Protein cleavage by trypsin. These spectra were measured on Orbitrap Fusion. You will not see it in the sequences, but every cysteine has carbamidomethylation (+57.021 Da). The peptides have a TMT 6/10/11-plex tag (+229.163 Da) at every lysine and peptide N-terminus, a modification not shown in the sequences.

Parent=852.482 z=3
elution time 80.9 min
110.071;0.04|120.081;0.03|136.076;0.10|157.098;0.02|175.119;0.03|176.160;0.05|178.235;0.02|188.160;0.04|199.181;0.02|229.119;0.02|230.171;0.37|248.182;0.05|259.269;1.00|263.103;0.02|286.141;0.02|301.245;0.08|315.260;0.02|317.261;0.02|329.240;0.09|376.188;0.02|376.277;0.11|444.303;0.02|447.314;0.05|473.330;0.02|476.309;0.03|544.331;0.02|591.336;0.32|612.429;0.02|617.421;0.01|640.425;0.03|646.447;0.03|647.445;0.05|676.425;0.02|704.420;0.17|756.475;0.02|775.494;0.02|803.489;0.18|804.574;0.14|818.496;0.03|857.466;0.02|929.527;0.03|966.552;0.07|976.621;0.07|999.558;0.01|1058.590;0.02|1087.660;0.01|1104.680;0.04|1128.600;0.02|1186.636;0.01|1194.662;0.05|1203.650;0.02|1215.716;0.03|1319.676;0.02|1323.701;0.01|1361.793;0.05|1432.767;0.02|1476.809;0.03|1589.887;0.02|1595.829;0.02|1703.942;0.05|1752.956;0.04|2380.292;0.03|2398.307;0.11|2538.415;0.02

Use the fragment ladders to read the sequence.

The uncharged mass of the precursor at m/z 852.482 (3+) is 2554.424 Da.

y ladder, starting at 19.018 for water plus a proton, read from the C-terminus:
y1 376.277: +357.259 = K(+229.16)
y2 447.314: +71.037 = A
y3 804.574: +357.260 = K(+229.16)
y5 976.621: +172.047 = a gap, perhaps D + G
y6 1104.680: +128.059 = Q
y8 1361.793: +257.113 = a gap, perhaps A + W, or E + Q
y9 1476.809: +115.016 = D
y10 1589.887: +113.078 = L/I
y11 1752.956: +163.069 = Y
The whole peptide (MH+) lies 802.48 above the last y ion, matching an unread stretch

b ions, from the N-terminus, starting at a proton (1.007):
b1 329.240: +328.233 = V with the terminal +229.16
b2 476.309: +147.069 = F
b3 591.336: +115.027 = D
b4 704.420: +113.084 = L/I
b5 803.489: +99.069 = V
b6 966.552: +163.063 = Y
b8 1194.662: +228.110 = a gap, perhaps D + L/I, or E + V, or M + P
b9 1323.701: +129.039 = E

Between the cleavages of b 1323.701 and y 1104.680, by the precursor mass: 128.06 = Q

These steps get as far as VFDLVYLDEQQ(172.047 Da)KAK, leaving the gaps open. L stands for leucine or isoleucine, which have the same mass.

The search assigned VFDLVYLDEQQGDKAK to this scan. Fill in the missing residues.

172.047: GD, 172.048 by calculation
The peptide's calculated mass is 2554.425 Da.

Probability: 99%
Interpreted peaks: imm(F) (120.081); imm(Y) (136.076); internal DL (229.119); tag ion (230.171); internal FD (263.103); a1 (301.245); b1 (329.240); internal FDL (376.188); y1 (376.277); y2 (447.314); b2 (476.309); y6-17^2 (544.331); b3 (591.336); a4 (676.425); b4 (704.420); a5 (775.494); b5 (803.489); y3 (804.574); b6 (966.552); y5 (976.621); y6-17 (1087.660); y6 (1104.680); b8 (1194.662); y7-17 (1215.716); b9 (1323.701); y8 (1361.793); y9 (1476.809); y10 (1589.887); y11 (1752.956)